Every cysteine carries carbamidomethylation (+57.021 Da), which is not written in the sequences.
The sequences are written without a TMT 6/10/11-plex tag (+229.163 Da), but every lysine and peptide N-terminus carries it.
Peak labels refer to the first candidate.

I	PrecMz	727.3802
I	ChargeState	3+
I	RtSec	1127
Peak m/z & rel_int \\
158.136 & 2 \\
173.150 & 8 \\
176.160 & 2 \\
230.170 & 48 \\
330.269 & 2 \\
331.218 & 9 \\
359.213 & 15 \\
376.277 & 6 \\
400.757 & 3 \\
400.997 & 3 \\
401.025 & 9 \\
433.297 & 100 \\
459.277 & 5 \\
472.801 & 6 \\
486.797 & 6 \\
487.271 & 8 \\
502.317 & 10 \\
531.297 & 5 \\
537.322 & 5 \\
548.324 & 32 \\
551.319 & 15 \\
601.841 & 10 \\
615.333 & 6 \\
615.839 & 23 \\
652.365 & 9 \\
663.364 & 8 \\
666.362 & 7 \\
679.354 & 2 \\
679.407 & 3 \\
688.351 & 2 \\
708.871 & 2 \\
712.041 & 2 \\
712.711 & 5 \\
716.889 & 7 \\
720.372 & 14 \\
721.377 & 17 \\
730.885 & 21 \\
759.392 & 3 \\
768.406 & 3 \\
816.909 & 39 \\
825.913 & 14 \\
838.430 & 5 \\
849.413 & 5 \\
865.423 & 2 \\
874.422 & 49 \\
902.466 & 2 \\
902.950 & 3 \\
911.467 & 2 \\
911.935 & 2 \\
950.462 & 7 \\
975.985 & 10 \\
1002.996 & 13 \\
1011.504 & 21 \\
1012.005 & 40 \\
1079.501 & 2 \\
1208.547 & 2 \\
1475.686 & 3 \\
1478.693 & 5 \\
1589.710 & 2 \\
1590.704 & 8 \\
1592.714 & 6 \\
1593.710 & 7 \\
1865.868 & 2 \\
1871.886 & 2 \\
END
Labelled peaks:
mz,ion
230.170,whole tag
331.218,a1
359.213,b1
376.277,y1
433.297,y2
459.277,a2
486.797,b4++
487.271,b2
531.297,y3-NH3
548.324,y3
551.319,b5++
615.333,b3
615.839,b6++
666.362,b7++
720.372,y5
721.377,precursor-H2O+++
730.885,b8++
759.392,b9++
816.909,b10++
838.430,y11-H2O++
849.413,y6
865.423,b11-H2O++
874.422,b11++
902.466,y12-H2O++
911.467,y12++
950.462,y7
1079.501,y8
1208.547,y9
Peptide call: EQQKEETEGDDGK
Confidence in the match: 0.99
Modified residues: only the fixed ones
Theoretical neutral mass: 2179.1213 Da
Explained intensity: 65%
Neutral mass: 2179.119 Da
Residues whose order the peaks leave open: none

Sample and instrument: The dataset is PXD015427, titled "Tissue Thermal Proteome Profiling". Organism of origin: Rattus norvegicus. The proteins had been digested by trypsin. Fragmentation by HCD; spectra measured on Q Exactive.